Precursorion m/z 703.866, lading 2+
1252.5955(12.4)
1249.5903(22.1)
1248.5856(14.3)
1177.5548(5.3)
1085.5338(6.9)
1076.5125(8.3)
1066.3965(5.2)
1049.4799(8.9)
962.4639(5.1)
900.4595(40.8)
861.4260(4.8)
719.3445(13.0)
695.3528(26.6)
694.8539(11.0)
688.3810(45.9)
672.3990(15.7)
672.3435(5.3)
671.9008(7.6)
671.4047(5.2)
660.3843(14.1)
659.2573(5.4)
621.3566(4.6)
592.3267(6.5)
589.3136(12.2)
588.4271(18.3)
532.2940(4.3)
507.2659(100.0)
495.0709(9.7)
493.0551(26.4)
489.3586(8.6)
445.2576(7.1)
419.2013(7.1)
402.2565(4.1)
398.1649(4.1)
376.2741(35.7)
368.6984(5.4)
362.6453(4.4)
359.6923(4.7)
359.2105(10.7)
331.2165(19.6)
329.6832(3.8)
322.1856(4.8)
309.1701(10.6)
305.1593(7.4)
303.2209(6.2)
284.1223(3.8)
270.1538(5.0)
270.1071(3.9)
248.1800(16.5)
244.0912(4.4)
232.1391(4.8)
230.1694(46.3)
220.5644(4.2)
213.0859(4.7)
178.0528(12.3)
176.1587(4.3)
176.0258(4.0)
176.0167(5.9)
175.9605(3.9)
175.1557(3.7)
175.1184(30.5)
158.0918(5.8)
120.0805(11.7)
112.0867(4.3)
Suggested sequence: (+229.16)-TNSGVPDANFR - almost certain
Modified residues: a TMT 6/10/11-plex tag on the N-terminus; Molecular formula: C57[13C]4H96N17[15N]O20; Calculated monoisotopic mass: 1405.7153 Da; Bonds covered: 8 of 10; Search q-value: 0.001; Observed mass: 1405.717 Da; Termini: one end was not made by the enzyme; Order taken from the database: P6-D7, A8-N9
Fragment annotation:
1252.5955(12.4) = unknown
1249.5903(22.1) = unknown
1248.5856(14.3) = unknown
1177.5548(5.3) = unknown
1085.5338(6.9) = b(9)
1076.5125(8.3) = y(10)
1066.3965(5.2) = unknown
1049.4799(8.9) = unknown
962.4639(5.1) = y(9)
900.4595(40.8) = b(7)
861.4260(4.8) = unknown
719.3445(13.0) = y(6)
695.3528(26.6) = prec-17^2
694.8539(11.0) = prec-18^2
688.3810(45.9) = b(5)
672.3990(15.7) = unknown
672.3435(5.3) = unknown
671.9008(7.6) = unknown
671.4047(5.2) = unknown
660.3843(14.1) = a(5)
659.2573(5.4) = unknown
621.3566(4.6) = unknown
592.3267(6.5) = unknown
589.3136(12.2) = b(4)
588.4271(18.3) = unknown
532.2940(4.3) = b(3)
507.2659(100.0) = y(4)
495.0709(9.7) = unknown
493.0551(26.4) = unknown
489.3586(8.6) = unknown
445.2576(7.1) = b(2)
419.2013(7.1) = y(3)-17
402.2565(4.1) = unknown
398.1649(4.1) = PDAN internal
376.2741(35.7) = unknown
368.6984(5.4) = unknown
362.6453(4.4) = unknown
359.6923(4.7) = unknown
359.2105(10.7) = unknown
331.2165(19.6) = b(1)
329.6832(3.8) = unknown
322.1856(4.8) = y(2)
309.1701(10.6) = unknown
305.1593(7.4) = y(2)-17
303.2209(6.2) = a(1)
284.1223(3.8) = PDA internal
270.1538(5.0) = unknown
270.1071(3.9) = unknown
248.1800(16.5) = unknown
244.0912(4.4) = unknown
232.1391(4.8) = unknown
230.1694(46.3) = cleaved tag
220.5644(4.2) = unknown
213.0859(4.7) = PD internal
178.0528(12.3) = unknown
176.1587(4.3) = unknown
176.0258(4.0) = unknown
176.0167(5.9) = unknown
175.9605(3.9) = unknown
175.1557(3.7) = unknown
175.1184(30.5) = y(1)
158.0918(5.8) = y(1)-17
120.0805(11.7) = immonium F
112.0867(4.3) = immonium R-17

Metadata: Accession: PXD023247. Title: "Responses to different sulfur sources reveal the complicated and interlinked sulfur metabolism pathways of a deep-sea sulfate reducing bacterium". The biological material was derived from Oceanidesulfovibrio marinus. Peptides were generated by digestion with trypsin. The spectra come from Q Exactive Plus, and fragmentation was by HCD.